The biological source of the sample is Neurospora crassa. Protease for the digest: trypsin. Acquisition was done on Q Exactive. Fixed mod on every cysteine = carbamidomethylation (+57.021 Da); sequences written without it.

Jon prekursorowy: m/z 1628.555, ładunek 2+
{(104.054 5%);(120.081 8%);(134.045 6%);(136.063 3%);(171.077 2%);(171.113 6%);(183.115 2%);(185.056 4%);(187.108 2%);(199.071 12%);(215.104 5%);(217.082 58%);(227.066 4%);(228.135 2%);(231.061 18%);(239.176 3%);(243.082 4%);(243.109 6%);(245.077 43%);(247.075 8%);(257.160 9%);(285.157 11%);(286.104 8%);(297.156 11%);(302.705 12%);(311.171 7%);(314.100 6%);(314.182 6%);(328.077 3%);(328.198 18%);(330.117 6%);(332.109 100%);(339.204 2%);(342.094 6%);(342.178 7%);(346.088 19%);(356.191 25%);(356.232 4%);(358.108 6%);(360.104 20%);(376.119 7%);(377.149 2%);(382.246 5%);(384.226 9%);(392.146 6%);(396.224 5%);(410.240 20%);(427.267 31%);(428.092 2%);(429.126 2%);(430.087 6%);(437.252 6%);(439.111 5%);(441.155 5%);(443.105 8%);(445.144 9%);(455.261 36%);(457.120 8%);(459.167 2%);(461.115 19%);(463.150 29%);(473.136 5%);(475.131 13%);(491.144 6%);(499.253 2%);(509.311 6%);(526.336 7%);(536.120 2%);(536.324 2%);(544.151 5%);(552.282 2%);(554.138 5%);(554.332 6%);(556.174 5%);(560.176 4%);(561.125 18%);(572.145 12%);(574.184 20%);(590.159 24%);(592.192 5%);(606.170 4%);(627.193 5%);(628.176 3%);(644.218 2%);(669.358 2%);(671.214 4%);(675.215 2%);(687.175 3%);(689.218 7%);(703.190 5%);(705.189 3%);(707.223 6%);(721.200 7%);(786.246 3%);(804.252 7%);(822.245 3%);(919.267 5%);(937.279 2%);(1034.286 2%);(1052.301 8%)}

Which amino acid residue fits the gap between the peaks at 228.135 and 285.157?
Delta = 57.022; match: glycine (G) (residue mass 57.021).

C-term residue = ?
Aspartate (D).

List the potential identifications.
1) VAGGGLVDEDDDDENDFEDVDDDDEMDT(ph)D (confidence 99%)

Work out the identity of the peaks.
- y1, 134.045
- y3, 430.087
- y4, 561.125
- b2, 171.113
- b3, 228.135
- b4, 285.157
- b5, 342.178
- b6, 455.261
- b7, 554.332
- b8, 669.358
- y2-H3PO4, 217.082
- y3-H3PO4, 332.109
- y4-H3PO4, 463.150
- y5-H3PO4, 592.192
- y6-H3PO4, 707.223
- y7-H3PO4, 822.245
- y8-H3PO4, 937.279
- y9-H3PO4, 1052.301
- b6-H2O, 437.252
- b7-H2O, 536.324
- a4, 257.160
- a5, 314.182
- a6, 427.267
- a7, 526.336
- int. AGGG, 243.109
- int. DED-H2O, 342.094
- int. DDD, 346.088
- int. DEM-H2O, 358.108
- int. DED, 360.104
- int. DEM, 376.119
- int. NDF, 377.149
- int. DFE, 392.146
- int. MDT(ph), 428.092
- int. DDDD, 461.115
- int. DEDD, 475.131
- int. DDEM, 491.144
- imm(M), 104.054
- imm(F), 120.081